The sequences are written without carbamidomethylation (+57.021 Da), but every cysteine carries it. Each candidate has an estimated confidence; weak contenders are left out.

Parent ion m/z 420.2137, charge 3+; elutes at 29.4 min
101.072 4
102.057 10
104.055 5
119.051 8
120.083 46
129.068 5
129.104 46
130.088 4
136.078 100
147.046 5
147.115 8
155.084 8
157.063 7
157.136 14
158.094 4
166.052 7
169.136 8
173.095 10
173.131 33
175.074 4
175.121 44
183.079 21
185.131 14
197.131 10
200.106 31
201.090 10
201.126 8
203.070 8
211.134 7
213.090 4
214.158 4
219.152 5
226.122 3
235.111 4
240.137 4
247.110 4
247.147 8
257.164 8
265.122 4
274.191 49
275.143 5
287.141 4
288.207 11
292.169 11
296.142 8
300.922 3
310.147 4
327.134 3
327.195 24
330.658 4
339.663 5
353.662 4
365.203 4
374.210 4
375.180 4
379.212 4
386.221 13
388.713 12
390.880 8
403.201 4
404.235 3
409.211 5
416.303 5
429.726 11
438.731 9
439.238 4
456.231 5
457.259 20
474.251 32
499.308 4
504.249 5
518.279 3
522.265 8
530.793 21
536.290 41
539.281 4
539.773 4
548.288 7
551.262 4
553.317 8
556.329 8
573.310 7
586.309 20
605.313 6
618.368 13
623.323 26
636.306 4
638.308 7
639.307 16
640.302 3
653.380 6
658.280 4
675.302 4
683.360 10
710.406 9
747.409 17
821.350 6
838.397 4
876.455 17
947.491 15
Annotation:
y1+ +R	175.121
y2+ +V	274.191
y3++ +F	211.134
y4+ +D	536.290
y5+ +S	623.323
y9++	548.288
b2+ +YK	292.169
b4+ +ET	522.265
b5+ +N	636.306
y1-NH3+	158.094
y2-NH3+	257.164
y3-NH3+	404.235
y4-H2O+	518.279
y5-H2O+	605.313
y9-H2O++	539.281
y9-NH3++	539.773
b2-NH3+	275.143
b3-H2O+	403.201
b4-H2O+	504.249
b5-NH3++	310.147
b6-NH3++	353.662
E immonium	102.057
F immonium	120.083
Y immonium	136.078
Leading candidate: YKETNSDFVR
Confidence in the match: near certain, 99%
Close rivals: none close
PTMs: none
Chemical formula: C55H83N15O19
Error: +16.1 ppm
Share of listed intensity explained: 36%
Bond coverage: 8 of 9
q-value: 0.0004
Stretches of unproven order: E3-T4
Probable second peptide in the scan: AQIAEESDRLK (3+, m/z 420.56): y1+ 147.115, b2+ 200.106, y3+ 416.303, y5+ 618.368, y6+ 747.409, y7+ 876.455, y8+ 947.491

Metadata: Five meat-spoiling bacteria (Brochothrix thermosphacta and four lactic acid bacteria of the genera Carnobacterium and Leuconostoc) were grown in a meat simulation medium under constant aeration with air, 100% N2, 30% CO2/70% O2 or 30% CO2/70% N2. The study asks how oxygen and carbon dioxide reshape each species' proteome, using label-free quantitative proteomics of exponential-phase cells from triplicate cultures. Digestion: trypsin. Instrument and fragmentation method: Q Exactive HF-X, HCD.